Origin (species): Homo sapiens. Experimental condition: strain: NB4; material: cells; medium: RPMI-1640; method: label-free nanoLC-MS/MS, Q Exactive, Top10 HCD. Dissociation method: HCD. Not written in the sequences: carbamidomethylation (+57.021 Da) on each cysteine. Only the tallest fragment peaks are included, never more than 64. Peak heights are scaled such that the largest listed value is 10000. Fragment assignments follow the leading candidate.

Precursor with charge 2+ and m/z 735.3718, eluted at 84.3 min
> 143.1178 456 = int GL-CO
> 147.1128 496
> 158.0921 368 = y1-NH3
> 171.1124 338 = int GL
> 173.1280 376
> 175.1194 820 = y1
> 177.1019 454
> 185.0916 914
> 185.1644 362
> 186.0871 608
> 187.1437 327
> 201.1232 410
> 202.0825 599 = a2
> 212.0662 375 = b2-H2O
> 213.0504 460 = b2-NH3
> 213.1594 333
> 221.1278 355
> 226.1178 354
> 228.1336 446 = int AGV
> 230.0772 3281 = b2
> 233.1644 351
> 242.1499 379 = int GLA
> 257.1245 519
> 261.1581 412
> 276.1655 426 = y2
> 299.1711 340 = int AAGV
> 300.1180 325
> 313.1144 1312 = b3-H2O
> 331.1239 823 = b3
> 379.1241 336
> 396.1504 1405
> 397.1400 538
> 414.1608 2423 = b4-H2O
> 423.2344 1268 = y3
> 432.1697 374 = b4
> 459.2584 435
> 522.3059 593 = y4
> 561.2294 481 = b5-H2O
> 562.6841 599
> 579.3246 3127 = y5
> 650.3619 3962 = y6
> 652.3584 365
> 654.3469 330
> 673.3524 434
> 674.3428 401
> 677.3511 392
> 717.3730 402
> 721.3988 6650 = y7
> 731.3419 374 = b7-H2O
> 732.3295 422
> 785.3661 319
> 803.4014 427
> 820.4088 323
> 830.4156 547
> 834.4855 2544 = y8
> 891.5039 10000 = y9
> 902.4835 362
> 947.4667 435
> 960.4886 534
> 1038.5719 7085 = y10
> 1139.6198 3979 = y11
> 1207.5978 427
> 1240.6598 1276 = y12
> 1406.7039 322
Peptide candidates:
- NDTTFGLAAGVFTR, very strong
Precursor error: -1.4 ppm
Share of listed intensity explained: 77%
From protein: 4-trimethylaminobutyraldehyde dehydrogenase (ALDH9A1, P49189)
Measured neutral mass: 1468.729 Da